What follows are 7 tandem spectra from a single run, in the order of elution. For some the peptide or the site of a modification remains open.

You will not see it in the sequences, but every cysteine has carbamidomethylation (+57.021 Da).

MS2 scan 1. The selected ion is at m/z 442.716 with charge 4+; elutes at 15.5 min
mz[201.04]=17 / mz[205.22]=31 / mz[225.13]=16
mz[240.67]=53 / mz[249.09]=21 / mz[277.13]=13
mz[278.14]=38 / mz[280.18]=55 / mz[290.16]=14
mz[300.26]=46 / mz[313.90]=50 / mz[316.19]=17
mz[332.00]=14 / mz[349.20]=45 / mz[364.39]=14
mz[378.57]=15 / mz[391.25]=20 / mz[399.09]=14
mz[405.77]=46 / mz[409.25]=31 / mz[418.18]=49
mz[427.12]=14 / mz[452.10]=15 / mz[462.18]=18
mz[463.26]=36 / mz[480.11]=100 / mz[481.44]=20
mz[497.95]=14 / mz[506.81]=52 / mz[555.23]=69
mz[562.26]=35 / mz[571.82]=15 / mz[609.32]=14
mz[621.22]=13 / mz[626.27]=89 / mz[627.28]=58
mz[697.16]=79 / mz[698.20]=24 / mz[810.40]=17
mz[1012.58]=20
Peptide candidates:
#1 K[Methyl]HEAFESDLAAHQDR 0.60
#2 KHE[Methyl]AFESDLAAHQDR 0.30
The peaks do not settle the modification site.
Observed mass: 1766.835 Da
What each peak is for the first candidate:
b8^2 or b4: 480.11
y5: 626.27
y6: 697.16
y4: 555.23
b2: 280.18
b4^2: 240.67
y9^2: 506.81
y3: 418.18
y7^2: 405.77
y6^2: 349.20
y4^2: 278.14
y8^2: 463.26
b3^2: 205.22
b3: 409.25
y6 iso1: 698.20
b3-18: 391.25
y9: 1012.58
b4-18: 462.18
y7: 810.40
b6^2: 378.57
y2: 290.16
y9-18^2: 497.95
b5-18: 609.32

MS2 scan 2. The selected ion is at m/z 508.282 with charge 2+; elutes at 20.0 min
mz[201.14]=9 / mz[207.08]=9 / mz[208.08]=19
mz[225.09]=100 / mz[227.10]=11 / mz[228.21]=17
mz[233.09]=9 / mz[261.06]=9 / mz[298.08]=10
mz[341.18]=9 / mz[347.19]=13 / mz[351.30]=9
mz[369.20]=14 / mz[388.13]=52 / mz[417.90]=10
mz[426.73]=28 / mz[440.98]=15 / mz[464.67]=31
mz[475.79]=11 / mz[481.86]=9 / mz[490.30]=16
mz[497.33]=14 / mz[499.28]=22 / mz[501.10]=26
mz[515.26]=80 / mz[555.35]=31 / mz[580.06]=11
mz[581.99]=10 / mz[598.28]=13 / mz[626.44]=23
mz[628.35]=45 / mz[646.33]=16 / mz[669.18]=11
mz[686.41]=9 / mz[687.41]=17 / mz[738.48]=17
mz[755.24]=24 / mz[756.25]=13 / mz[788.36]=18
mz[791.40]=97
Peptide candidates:
#1 SHYLPASLK 0.99
Modified residues: none | Formula: C47H74N12O13 | Calculated mass: 1014.5498 Da | Matched intensity: 55% | Observed mass: 1014.549 Da | Residues whose order the peaks leave open: S7-K9
What each peak is:
b2: 225.09
y7: 791.40
y5: 515.26
b3: 388.13
y6: 628.35
y8^2: 464.67
b4: 501.10
p-18^2: 499.28
y3: 347.19
b5: 598.28
b6: 669.18
b2-18: 207.08

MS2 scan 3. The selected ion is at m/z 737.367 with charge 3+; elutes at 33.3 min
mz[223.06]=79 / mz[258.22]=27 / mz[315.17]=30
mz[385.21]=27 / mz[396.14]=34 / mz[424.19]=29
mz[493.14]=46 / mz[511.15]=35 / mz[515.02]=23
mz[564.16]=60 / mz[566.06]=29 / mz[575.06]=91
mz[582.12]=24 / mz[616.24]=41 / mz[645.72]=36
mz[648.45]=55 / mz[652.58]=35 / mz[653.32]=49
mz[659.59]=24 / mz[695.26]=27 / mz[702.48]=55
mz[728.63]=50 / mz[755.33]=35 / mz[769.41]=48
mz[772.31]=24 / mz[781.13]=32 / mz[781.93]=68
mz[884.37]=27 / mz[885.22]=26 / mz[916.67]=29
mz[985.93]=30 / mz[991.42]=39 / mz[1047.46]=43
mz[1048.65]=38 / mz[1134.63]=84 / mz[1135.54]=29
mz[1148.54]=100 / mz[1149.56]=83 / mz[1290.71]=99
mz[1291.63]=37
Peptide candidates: unknown
Observed mass: 2209.079 Da

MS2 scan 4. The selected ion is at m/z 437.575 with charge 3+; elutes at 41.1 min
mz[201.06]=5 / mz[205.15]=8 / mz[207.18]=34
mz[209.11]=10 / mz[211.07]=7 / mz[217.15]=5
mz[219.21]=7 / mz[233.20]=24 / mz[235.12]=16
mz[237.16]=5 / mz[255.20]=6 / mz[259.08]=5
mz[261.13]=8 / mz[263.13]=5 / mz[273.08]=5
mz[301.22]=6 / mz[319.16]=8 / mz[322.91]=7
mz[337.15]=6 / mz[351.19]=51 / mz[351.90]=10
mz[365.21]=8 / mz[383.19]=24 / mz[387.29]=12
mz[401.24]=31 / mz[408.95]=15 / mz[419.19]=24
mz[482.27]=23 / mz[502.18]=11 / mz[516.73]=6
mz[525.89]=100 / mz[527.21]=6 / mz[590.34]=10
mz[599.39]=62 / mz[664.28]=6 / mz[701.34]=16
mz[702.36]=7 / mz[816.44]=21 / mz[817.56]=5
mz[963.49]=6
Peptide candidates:
#1 IFSFDGK[Methyl]DVLR 0.80
#2 IFSFDGKD[Methyl]VLR 0.10
The peaks do not settle the modification site.
Observed mass: 1309.703 Da
What each peak is for the first candidate:
y9^2: 525.89
y10^2: 599.39
y6^2: 351.19
a2: 233.20
y8^2: 482.27
y7: 816.44
y6: 701.34
y7^2: 408.95
y3: 387.29
y4: 502.18
y10-18^2: 590.34
b2: 261.13
y6 iso1: 702.36
y5^2: 322.91
y8: 963.49
y9-18^2: 516.73
y7 iso1: 817.56

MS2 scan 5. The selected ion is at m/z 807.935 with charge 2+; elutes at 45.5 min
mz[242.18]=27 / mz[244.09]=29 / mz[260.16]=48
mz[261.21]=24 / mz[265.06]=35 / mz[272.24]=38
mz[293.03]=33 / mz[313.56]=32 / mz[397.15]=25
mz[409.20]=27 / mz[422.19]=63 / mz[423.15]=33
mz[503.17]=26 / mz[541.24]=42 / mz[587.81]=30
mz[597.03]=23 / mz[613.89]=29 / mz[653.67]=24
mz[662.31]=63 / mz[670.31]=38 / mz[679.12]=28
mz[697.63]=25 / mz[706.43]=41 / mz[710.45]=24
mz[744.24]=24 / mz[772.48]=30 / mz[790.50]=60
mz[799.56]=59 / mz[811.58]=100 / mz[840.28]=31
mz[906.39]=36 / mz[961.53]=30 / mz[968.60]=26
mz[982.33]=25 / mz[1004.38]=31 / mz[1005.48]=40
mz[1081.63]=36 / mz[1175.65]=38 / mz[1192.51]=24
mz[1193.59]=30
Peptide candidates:
#1 YEEIVK[Methyl]EVSTYIK 0.65
#2 YEEIVKE[Methyl]VSTYIK 0.25
The peaks do not settle the modification site.
Observed mass: 1613.855 Da
What each peak is for the first candidate:
y11^2: 662.31
b3: 422.19
y2: 260.16
y9^2: 541.24
a2: 265.06
b2: 293.03
b8: 1004.38
y10: 1193.59
y2-18: 242.18
b10: 1192.51
y6: 710.45

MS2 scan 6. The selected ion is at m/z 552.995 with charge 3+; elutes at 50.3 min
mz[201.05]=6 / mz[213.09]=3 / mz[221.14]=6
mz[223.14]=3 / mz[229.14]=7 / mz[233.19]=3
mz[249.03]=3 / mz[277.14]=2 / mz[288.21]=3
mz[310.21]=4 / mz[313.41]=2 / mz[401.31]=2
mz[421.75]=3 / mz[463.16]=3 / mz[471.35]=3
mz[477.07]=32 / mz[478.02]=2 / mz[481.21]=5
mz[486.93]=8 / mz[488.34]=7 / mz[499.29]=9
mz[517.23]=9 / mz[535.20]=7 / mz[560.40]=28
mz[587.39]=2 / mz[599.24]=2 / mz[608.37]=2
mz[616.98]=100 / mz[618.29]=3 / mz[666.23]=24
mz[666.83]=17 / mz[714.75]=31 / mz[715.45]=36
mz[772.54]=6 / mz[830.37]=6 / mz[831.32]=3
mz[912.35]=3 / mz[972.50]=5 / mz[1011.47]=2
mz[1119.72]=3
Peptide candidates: not identified
Observed mass: 1655.963 Da

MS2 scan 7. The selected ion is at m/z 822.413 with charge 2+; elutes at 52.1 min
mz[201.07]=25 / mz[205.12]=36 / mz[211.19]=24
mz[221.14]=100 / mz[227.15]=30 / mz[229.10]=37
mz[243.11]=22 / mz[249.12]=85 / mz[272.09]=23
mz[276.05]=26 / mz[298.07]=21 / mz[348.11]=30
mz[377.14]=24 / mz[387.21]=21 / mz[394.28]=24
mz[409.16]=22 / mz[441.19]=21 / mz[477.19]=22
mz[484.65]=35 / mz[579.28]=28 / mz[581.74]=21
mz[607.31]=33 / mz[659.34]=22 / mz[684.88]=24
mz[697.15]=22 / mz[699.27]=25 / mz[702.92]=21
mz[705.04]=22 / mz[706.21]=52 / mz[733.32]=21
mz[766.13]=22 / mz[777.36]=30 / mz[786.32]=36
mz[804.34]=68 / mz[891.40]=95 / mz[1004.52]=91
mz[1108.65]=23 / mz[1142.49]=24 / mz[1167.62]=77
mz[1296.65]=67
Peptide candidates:
#1 TFVEYLNAVTESE[Methyl]K 0.65
#2 TFVEYLNAVTESEK[Methyl] 0.20
#3 TFVEYLNAVTE[Methyl]SEK 0.05
The peaks do not settle the modification site.
Observed mass: 1642.811 Da
What each peak is for the first candidate:
a2: 221.14
y8: 891.40
y9: 1004.52
b2: 249.12
y10: 1167.62
y11: 1296.65
y6: 706.21
y5: 607.31
y7: 777.36
b3: 348.11
y3: 377.14
y2-18: 272.09
b4: 477.19

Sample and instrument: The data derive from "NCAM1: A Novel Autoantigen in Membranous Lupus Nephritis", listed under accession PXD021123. Sample organism: Homo sapiens. enzyme=trypsin. The fragmentation method was HCD, and the measurements were made on Orbitrap Fusion Lumos. Fragment tolerance: 0.5 m/z.